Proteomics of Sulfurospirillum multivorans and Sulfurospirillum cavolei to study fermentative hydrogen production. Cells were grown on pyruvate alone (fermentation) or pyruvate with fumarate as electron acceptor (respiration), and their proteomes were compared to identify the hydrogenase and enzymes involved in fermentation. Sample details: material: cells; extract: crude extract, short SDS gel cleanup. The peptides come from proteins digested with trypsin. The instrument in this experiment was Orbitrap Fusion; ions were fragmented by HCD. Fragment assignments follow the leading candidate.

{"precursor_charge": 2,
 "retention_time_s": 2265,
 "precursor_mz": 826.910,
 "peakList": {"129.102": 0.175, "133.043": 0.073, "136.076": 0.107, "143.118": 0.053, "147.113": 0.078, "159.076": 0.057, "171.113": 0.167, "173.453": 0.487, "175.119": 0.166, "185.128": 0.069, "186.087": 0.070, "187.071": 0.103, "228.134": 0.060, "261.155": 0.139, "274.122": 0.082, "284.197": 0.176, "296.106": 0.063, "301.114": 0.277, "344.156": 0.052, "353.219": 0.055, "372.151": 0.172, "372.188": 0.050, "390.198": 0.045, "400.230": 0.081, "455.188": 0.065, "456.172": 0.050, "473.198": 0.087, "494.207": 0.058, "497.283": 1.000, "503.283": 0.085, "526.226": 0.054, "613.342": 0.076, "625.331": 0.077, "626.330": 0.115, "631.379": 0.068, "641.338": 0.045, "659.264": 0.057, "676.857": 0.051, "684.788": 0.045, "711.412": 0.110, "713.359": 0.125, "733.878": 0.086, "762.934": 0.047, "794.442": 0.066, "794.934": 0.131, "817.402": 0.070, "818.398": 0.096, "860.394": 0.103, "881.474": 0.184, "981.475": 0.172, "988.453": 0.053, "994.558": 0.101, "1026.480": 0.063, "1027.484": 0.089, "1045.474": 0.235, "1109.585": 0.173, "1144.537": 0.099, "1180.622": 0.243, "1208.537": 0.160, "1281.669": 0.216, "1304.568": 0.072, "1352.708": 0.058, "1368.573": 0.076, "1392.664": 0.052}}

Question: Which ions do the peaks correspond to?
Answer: 301.114 b3; 1180.622 y10; 1281.669 y11; 881.474 y7; 129.102 y1-H2O; 1109.585 y9; 372.151 b4; 261.155 y2; 136.076 imm Y; 187.071 b2; 994.558 y8; 818.398 p-NH3++; 473.198 b5; 733.878 y13++; 503.283 y4; 147.113 y1; 631.379 y5; 794.442 y6; 455.188 b5-H2O; 1352.708 y12; 159.076 a2; 659.264 b7; 526.226 b6-H2O; 1392.664 b13; 344.156 a4; 676.857 y12++; 456.172 b5-NH3; 372.188 y3-H2O; 641.338 y11++; 390.198 y3

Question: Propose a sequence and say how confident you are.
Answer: DANATADISYKLENK
Probability correct: 0.99

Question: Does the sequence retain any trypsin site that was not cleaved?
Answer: 1 altogether: after K11.

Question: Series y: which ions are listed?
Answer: y1, y2, y3, y4, y5, y6, y7, y8, y9, y10, y11, y12 and y13.